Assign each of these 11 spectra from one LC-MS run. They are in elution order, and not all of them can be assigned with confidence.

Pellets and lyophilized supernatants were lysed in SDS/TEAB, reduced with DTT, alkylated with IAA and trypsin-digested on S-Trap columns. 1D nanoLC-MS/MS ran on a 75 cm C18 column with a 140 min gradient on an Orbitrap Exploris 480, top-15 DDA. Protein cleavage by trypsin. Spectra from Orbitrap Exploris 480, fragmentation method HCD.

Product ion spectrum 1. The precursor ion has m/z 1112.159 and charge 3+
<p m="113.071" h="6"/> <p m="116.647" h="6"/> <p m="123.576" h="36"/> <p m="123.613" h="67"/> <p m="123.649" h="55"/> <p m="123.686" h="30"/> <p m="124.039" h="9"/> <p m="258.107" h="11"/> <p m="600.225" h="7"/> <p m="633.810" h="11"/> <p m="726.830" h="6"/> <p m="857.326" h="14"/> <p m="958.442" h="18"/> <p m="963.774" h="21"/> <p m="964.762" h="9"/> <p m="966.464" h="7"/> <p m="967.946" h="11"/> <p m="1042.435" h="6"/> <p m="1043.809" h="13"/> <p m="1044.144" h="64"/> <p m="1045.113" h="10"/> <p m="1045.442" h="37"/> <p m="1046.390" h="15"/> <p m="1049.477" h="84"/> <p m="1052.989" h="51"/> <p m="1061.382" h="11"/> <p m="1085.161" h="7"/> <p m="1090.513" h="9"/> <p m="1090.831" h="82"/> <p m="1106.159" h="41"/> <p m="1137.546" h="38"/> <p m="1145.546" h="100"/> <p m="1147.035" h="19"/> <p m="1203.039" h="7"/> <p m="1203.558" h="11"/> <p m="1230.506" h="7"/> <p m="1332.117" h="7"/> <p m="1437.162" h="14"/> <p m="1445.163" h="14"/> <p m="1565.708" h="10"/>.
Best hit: unassigned

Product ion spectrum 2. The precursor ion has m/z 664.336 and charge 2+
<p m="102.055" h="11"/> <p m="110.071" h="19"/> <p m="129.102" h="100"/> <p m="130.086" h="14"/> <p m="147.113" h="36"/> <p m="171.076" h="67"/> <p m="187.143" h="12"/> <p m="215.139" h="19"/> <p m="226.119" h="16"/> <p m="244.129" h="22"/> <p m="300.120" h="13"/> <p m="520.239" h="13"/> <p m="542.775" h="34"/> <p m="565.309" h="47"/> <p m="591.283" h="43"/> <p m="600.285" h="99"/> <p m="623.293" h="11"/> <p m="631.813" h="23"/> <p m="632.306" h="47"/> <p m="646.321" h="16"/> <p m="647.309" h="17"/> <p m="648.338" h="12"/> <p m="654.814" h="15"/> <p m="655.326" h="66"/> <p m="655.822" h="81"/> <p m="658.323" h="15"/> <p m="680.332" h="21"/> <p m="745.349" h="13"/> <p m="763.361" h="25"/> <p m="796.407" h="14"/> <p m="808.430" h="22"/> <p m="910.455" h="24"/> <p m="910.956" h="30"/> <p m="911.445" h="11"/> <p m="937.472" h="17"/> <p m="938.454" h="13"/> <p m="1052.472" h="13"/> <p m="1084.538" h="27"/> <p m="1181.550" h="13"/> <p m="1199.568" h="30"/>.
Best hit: KYGNPSYQKDK (confidence 40%)
Fragment assignments:
<p m="102.055" h="11"/> [unknown] <p m="110.071" h="19"/> [unknown] <p m="129.102" h="100"/> [y1-H2O] <p m="130.086" h="14"/> [y1-NH3] <p m="147.113" h="36"/> [y1] <p m="171.076" h="67"/> [unknown] <p m="187.143" h="12"/> [unknown] <p m="215.139" h="19"/> [unknown] <p m="226.119" h="16"/> [unknown] <p m="244.129" h="22"/> [y2-H2O] <p m="300.120" h="13"/> [unknown] <p m="520.239" h="13"/> [unknown] <p m="542.775" h="34"/> [unknown] <p m="565.309" h="47"/> [unknown] <p m="591.283" h="43"/> [b10(2+)] <p m="600.285" h="99"/> [y10(2+)] <p m="623.293" h="11"/> [unknown] <p m="631.813" h="23"/> [unknown] <p m="632.306" h="47"/> [unknown] <p m="646.321" h="16"/> [unknown] <p m="647.309" h="17"/> [b6] <p m="648.338" h="12"/> [unknown] <p m="654.814" h="15"/> [unknown] <p m="655.326" h="66"/> [prec-H2O(2+)] <p m="655.822" h="81"/> [prec-NH3(2+)] <p m="658.323" h="15"/> [unknown] <p m="680.332" h="21"/> [unknown] <p m="745.349" h="13"/> [unknown] <p m="763.361" h="25"/> [unknown] <p m="796.407" h="14"/> [unknown] <p m="808.430" h="22"/> [unknown] <p m="910.455" h="24"/> [unknown] <p m="910.956" h="30"/> [unknown] <p m="911.445" h="11"/> [unknown] <p m="937.472" h="17"/> [unknown] <p m="938.454" h="13"/> [b8] <p m="1052.472" h="13"/> [unknown] <p m="1084.538" h="27"/> [unknown] <p m="1181.550" h="13"/> [b10] <p m="1199.568" h="30"/> [y10].

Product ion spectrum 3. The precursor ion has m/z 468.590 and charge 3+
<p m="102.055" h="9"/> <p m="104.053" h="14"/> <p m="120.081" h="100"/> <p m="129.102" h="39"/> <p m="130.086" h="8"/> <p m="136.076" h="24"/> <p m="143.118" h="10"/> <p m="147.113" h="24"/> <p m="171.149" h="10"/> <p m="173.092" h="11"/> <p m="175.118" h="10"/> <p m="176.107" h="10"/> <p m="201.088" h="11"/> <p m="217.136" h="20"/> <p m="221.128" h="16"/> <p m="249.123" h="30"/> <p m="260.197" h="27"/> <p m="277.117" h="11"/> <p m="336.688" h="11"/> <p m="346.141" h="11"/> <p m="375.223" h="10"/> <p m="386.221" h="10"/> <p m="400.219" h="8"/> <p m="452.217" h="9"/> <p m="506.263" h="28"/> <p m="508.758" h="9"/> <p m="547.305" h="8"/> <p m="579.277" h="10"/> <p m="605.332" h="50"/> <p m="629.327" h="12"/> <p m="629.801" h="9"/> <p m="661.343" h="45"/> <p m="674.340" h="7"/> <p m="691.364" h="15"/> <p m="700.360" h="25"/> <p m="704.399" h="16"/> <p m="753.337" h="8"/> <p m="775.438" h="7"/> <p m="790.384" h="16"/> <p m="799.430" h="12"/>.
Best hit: unidentified

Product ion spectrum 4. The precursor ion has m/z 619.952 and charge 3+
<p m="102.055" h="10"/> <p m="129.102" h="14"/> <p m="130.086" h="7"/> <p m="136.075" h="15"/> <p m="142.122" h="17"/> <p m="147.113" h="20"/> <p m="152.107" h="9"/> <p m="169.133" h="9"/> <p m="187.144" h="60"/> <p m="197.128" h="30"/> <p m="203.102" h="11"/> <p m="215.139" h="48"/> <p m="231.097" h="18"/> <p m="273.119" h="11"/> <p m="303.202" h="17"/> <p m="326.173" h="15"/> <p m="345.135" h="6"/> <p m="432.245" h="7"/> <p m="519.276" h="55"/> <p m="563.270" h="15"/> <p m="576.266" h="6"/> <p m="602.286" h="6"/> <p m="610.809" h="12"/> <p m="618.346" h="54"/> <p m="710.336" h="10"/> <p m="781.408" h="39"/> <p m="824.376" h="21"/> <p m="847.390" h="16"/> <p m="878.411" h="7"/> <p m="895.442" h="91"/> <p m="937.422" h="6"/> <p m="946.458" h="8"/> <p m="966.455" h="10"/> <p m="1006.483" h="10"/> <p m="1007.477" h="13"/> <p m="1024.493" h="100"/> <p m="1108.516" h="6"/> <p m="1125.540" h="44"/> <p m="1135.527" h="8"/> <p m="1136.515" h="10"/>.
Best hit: EKEGGTYGVNC[Carbamidomethyl]MGSLQK (confidence 60%)
Fragment assignments:
<p m="102.055" h="10"/> [a1] <p m="129.102" h="14"/> [y1-H2O] <p m="130.086" h="7"/> [y1-NH3] <p m="136.075" h="15"/> [imm. Y] <p m="142.122" h="17"/> [unknown] <p m="147.113" h="20"/> [y1] <p m="152.107" h="9"/> [unknown] <p m="169.133" h="9"/> [unknown] <p m="187.144" h="60"/> [unknown] <p m="197.128" h="30"/> [unknown] <p m="203.102" h="11"/> [unknown] <p m="215.139" h="48"/> [unknown] <p m="231.097" h="18"/> [unknown] <p m="273.119" h="11"/> [unknown] <p m="303.202" h="17"/> [unknown] <p m="326.173" h="15"/> [unknown] <p m="345.135" h="6"/> [unknown] <p m="432.245" h="7"/> [unknown] <p m="519.276" h="55"/> [unknown] <p m="563.270" h="15"/> [unknown] <p m="576.266" h="6"/> [unknown] <p m="602.286" h="6"/> [b6] <p m="610.809" h="12"/> [unknown] <p m="618.346" h="54"/> [unknown] <p m="710.336" h="10"/> [unknown] <p m="781.408" h="39"/> [unknown] <p m="824.376" h="21"/> [unknown] <p m="847.390" h="16"/> [unknown] <p m="878.411" h="7"/> [unknown] <p m="895.442" h="91"/> [unknown] <p m="937.422" h="6"/> [y8] <p m="946.458" h="8"/> [unknown] <p m="966.455" h="10"/> [unknown] <p m="1006.483" h="10"/> [unknown] <p m="1007.477" h="13"/> [unknown] <p m="1024.493" h="100"/> [unknown] <p m="1108.516" h="6"/> [unknown] <p m="1125.540" h="44"/> [unknown] <p m="1135.527" h="8"/> [unknown] <p m="1136.515" h="10"/> [unknown].

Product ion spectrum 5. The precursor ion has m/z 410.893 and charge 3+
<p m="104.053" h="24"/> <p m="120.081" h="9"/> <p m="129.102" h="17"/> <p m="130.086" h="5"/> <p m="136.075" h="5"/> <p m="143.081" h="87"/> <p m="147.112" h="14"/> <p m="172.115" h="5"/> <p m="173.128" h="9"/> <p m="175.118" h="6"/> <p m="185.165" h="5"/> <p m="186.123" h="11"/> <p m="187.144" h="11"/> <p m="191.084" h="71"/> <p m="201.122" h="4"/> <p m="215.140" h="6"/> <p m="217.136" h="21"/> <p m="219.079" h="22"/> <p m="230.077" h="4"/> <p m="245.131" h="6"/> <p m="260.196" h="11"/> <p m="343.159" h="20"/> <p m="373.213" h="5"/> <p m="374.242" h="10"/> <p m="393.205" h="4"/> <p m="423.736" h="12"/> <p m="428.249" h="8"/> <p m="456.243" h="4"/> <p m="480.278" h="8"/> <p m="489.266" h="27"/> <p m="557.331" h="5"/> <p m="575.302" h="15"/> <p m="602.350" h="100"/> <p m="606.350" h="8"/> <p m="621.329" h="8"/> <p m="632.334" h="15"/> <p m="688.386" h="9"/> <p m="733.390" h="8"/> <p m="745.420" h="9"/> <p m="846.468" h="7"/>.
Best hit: DGVTLQELSLR (confidence 30%); or RDALHTRFSK (confidence 20%)
Fragment assignments (top candidate):
<p m="104.053" h="24"/> [unknown] <p m="120.081" h="9"/> [unknown] <p m="129.102" h="17"/> [unknown] <p m="130.086" h="5"/> [unknown] <p m="136.075" h="5"/> [unknown] <p m="143.081" h="87"/> [unknown] <p m="147.112" h="14"/> [unknown] <p m="172.115" h="5"/> [unknown] <p m="173.128" h="9"/> [unknown] <p m="175.118" h="6"/> [y1] <p m="185.165" h="5"/> [unknown] <p m="186.123" h="11"/> [unknown] <p m="187.144" h="11"/> [unknown] <p m="191.084" h="71"/> [unknown] <p m="201.122" h="4"/> [unknown] <p m="215.140" h="6"/> [unknown] <p m="217.136" h="21"/> [unknown] <p m="219.079" h="22"/> [unknown] <p m="230.077" h="4"/> [unknown] <p m="245.131" h="6"/> [unknown] <p m="260.196" h="11"/> [unknown] <p m="343.159" h="20"/> [unknown] <p m="373.213" h="5"/> [y6(2+)] <p m="374.242" h="10"/> [unknown] <p m="393.205" h="4"/> [unknown] <p m="423.736" h="12"/> [unknown] <p m="428.249" h="8"/> [unknown] <p m="456.243" h="4"/> [unknown] <p m="480.278" h="8"/> [y8(2+)] <p m="489.266" h="27"/> [unknown] <p m="557.331" h="5"/> [unknown] <p m="575.302" h="15"/> [unknown] <p m="602.350" h="100"/> [unknown] <p m="606.350" h="8"/> [unknown] <p m="621.329" h="8"/> [unknown] <p m="632.334" h="15"/> [unknown] <p m="688.386" h="9"/> [unknown] <p m="733.390" h="8"/> [unknown] <p m="745.420" h="9"/> [y6] <p m="846.468" h="7"/> [unknown].

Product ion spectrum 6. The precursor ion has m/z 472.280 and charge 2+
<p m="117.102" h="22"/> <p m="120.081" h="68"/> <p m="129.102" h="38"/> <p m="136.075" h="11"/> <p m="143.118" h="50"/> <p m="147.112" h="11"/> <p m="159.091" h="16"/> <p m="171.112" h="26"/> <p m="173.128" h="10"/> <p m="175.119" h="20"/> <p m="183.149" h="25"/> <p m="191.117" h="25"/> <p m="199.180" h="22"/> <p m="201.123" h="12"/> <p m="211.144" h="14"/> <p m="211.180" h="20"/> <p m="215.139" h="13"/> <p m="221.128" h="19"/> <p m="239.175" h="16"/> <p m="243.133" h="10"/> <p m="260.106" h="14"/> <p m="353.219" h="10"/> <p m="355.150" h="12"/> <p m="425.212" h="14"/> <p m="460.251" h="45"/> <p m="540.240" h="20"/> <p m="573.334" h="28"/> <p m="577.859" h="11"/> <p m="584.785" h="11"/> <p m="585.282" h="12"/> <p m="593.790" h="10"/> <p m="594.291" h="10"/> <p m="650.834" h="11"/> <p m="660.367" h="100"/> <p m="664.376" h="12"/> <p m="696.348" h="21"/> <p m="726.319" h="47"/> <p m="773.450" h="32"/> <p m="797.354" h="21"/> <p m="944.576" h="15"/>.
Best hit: GLISIGVER (confidence 95%)
Formula: C41H74N12O13
Fragment assignments:
<p m="117.102" h="22"/> [unknown] <p m="120.081" h="68"/> [unknown] <p m="129.102" h="38"/> [unknown] <p m="136.075" h="11"/> [unknown] <p m="143.118" h="50"/> [a2] <p m="147.112" h="11"/> [unknown] <p m="159.091" h="16"/> [unknown] <p m="171.112" h="26"/> [b2] <p m="173.128" h="10"/> [unknown] <p m="175.119" h="20"/> [y1] <p m="183.149" h="25"/> [unknown] <p m="191.117" h="25"/> [unknown] <p m="199.180" h="22"/> [unknown] <p m="201.123" h="12"/> [unknown] <p m="211.144" h="14"/> [unknown] <p m="211.180" h="20"/> [unknown] <p m="215.139" h="13"/> [unknown] <p m="221.128" h="19"/> [unknown] <p m="239.175" h="16"/> [unknown] <p m="243.133" h="10"/> [unknown] <p m="260.106" h="14"/> [unknown] <p m="353.219" h="10"/> [b4-H2O] <p m="355.150" h="12"/> [unknown] <p m="425.212" h="14"/> [unknown] <p m="460.251" h="45"/> [y4] <p m="540.240" h="20"/> [unknown] <p m="573.334" h="28"/> [y5] <p m="577.859" h="11"/> [unknown] <p m="584.785" h="11"/> [unknown] <p m="585.282" h="12"/> [unknown] <p m="593.790" h="10"/> [unknown] <p m="594.291" h="10"/> [unknown] <p m="650.834" h="11"/> [unknown] <p m="660.367" h="100"/> [y6] <p m="664.376" h="12"/> [unknown] <p m="696.348" h="21"/> [unknown] <p m="726.319" h="47"/> [unknown] <p m="773.450" h="32"/> [y7] <p m="797.354" h="21"/> [unknown] <p m="944.576" h="15"/> [unknown].
Probable second peptide in the scan: FAWDSYR [z=2] - y3 425.212, y4 540.240, y5 726.319, y6 797.354

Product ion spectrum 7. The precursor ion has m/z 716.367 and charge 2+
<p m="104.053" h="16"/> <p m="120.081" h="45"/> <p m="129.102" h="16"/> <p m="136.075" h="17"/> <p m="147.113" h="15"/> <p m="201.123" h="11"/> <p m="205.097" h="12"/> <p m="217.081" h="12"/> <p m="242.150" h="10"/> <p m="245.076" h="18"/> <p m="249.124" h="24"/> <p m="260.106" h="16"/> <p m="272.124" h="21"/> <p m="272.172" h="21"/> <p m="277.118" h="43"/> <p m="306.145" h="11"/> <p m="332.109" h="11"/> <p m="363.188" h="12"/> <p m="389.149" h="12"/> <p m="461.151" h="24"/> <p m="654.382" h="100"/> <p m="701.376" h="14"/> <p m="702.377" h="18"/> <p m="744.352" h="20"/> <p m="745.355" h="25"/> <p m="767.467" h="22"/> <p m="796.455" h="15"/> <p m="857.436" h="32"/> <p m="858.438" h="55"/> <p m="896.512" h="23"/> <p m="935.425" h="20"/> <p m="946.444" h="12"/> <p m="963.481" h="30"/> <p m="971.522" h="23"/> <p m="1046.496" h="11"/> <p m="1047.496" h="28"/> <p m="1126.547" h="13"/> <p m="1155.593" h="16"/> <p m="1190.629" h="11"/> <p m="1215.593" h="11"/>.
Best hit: FEMQELPPEIAK (confidence 85%)
Formula: C65H102N14O20S
Fragment assignments:
<p m="104.053" h="16"/> [imm. M] <p m="120.081" h="45"/> [imm. F] <p m="129.102" h="16"/> [y1-H2O] <p m="136.075" h="17"/> [unknown] <p m="147.113" h="15"/> [y1] <p m="201.123" h="11"/> [y2-NH3] <p m="205.097" h="12"/> [unknown] <p m="217.081" h="12"/> [unknown] <p m="242.150" h="10"/> [unknown] <p m="245.076" h="18"/> [unknown] <p m="249.124" h="24"/> [a2] <p m="260.106" h="16"/> [unknown] <p m="272.124" h="21"/> [unknown] <p m="272.172" h="21"/> [unknown] <p m="277.118" h="43"/> [b2] <p m="306.145" h="11"/> [unknown] <p m="332.109" h="11"/> [unknown] <p m="363.188" h="12"/> [unknown] <p m="389.149" h="12"/> [int(EMQ)] <p m="461.151" h="24"/> [unknown] <p m="654.382" h="100"/> [y6] <p m="701.376" h="14"/> [unknown] <p m="702.377" h="18"/> [unknown] <p m="744.352" h="20"/> [unknown] <p m="745.355" h="25"/> [unknown] <p m="767.467" h="22"/> [y7] <p m="796.455" h="15"/> [unknown] <p m="857.436" h="32"/> [unknown] <p m="858.438" h="55"/> [unknown] <p m="896.512" h="23"/> [y8] <p m="935.425" h="20"/> [unknown] <p m="946.444" h="12"/> [unknown] <p m="963.481" h="30"/> [unknown] <p m="971.522" h="23"/> [unknown] <p m="1046.496" h="11"/> [unknown] <p m="1047.496" h="28"/> [unknown] <p m="1126.547" h="13"/> [unknown] <p m="1155.593" h="16"/> [unknown] <p m="1190.629" h="11"/> [unknown] <p m="1215.593" h="11"/> [unknown].
Probable second peptide in the scan: DTDEILDEDIPR [z=2] - b2 217.081, y2 272.172, b3 332.109, b4 461.151, y6 744.352, y7 857.436

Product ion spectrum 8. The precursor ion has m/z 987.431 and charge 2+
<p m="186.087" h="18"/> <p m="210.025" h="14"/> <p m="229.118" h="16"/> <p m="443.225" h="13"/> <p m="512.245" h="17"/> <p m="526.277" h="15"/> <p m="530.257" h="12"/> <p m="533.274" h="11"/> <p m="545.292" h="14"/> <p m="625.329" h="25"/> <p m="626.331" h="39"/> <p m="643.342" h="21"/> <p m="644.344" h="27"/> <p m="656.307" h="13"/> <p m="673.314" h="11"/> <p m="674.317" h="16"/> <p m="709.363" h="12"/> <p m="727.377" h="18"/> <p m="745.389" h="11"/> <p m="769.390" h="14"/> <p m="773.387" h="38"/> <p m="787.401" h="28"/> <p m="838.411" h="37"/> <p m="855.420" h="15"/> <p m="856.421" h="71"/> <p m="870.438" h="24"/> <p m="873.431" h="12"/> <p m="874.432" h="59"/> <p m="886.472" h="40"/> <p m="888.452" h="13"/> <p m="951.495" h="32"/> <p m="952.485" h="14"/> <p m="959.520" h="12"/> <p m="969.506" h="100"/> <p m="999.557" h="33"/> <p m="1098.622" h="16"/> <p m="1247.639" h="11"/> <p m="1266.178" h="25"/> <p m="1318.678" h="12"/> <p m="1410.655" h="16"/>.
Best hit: unidentified

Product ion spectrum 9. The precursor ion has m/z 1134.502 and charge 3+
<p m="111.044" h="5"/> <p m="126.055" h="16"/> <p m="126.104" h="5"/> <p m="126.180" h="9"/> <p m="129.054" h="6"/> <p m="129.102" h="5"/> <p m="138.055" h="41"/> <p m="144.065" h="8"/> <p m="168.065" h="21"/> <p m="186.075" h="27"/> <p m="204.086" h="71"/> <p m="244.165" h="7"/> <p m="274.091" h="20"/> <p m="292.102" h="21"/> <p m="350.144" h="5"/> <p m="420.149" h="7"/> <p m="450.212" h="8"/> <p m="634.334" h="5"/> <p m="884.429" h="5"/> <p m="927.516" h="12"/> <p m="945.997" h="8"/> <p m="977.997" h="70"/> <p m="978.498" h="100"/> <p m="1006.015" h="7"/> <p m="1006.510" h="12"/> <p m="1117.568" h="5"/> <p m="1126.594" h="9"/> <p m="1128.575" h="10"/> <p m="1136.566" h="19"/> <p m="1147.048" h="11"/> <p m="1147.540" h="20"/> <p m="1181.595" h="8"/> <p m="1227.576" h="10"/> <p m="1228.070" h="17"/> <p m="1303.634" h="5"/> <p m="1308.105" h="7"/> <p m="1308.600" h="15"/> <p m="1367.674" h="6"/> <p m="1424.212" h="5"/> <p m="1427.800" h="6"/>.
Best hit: no confident match

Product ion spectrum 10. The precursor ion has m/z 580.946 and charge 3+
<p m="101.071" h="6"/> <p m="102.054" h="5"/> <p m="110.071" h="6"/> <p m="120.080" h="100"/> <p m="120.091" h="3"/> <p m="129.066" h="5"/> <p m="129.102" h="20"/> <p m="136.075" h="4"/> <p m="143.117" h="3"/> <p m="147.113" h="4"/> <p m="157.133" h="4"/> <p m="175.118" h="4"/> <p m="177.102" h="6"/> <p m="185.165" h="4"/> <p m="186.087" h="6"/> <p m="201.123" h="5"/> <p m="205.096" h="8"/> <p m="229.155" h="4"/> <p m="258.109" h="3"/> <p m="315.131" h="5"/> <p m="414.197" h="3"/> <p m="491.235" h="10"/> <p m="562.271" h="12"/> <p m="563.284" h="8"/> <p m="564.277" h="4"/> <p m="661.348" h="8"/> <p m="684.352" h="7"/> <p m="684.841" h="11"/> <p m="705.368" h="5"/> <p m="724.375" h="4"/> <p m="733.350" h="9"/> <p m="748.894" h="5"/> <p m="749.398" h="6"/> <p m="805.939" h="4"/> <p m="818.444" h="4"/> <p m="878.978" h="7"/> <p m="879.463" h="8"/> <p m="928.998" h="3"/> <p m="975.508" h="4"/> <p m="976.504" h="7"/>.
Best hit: no confident match

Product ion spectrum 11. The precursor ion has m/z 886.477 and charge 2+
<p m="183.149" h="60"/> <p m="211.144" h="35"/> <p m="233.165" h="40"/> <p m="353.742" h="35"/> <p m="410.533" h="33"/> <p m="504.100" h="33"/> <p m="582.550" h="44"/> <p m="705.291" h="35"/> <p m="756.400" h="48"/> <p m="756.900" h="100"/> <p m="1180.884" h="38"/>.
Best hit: unassigned